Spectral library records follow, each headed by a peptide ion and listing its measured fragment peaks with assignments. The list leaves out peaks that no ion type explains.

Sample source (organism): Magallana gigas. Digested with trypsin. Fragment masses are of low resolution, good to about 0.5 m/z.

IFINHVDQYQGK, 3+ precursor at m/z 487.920
233.2 100 a2
261.2 88 b2
470.3 23 b4-H2O
545.0 47 y9²⁺
601.5 999 y10²⁺
675.1 412 y11²⁺
738.4 27 y6
739.5 12 y6 13C
ID confidence: 99%